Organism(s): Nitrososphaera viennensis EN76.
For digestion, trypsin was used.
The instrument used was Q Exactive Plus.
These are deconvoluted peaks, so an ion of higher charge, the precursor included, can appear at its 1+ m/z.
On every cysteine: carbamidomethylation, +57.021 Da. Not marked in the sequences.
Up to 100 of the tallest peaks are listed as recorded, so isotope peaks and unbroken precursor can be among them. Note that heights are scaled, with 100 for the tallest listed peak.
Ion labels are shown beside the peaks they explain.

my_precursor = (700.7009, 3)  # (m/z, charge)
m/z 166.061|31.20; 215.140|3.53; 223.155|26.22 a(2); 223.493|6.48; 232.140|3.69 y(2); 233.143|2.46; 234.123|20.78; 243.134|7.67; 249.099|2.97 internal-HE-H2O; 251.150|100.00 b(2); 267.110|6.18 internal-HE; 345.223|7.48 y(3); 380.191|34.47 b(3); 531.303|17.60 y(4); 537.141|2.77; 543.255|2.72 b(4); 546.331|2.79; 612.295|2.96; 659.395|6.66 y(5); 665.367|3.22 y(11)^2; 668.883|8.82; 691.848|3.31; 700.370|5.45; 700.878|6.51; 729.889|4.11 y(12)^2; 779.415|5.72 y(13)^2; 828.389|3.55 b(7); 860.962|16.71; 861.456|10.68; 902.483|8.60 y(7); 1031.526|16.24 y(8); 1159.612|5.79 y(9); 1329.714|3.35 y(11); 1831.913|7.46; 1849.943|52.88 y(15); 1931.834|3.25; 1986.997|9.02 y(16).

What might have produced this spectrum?
LHEYVEGLKENEKWLGR (firm)

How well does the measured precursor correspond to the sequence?
With a calculated m/z of 700.7006, the error comes to +0.4 ppm.

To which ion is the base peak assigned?
Assignment for m/z 251.150: b(2), i.e. the first 2 residues (LH), charge 1+.

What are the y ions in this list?
y2, y3, y4, y5, y7, y8, y9, y11, y12, y13, y15 and y16.